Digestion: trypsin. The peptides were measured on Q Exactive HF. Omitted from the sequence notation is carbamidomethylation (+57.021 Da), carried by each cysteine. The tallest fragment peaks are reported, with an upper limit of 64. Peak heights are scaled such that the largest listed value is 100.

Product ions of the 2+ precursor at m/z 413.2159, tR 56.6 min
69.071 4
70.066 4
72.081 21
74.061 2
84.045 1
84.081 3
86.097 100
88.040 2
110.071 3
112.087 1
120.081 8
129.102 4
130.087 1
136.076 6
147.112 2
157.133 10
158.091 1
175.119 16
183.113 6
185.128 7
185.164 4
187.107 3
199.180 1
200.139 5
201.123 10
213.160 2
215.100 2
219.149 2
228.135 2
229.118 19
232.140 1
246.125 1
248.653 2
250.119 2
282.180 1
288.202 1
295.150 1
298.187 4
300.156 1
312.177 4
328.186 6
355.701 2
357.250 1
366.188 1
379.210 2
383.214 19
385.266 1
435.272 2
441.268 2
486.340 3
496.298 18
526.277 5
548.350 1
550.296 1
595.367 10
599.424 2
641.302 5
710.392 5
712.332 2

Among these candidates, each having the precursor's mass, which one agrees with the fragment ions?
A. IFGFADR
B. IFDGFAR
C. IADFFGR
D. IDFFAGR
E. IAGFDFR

The answer is IADFFGR, option C. Match counts for b and y ions: 2 for A, 2 for B, 8 for C, 4 for D and 4 for E.

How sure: 0.99
Fragment assignments:
* 86.097 = immonium L/I
* 88.040 = immonium D
* 112.087 = immonium R-NH3
* 120.081 = immonium F
* 157.133 = a2
* 158.091 = y1-NH3
* 175.119 = y1
* 185.128 = b2
* 232.140 = y2
* 300.156 = b3
* 379.210 = y3
* 526.277 = y4
* 641.302 = y5
* 712.332 = y6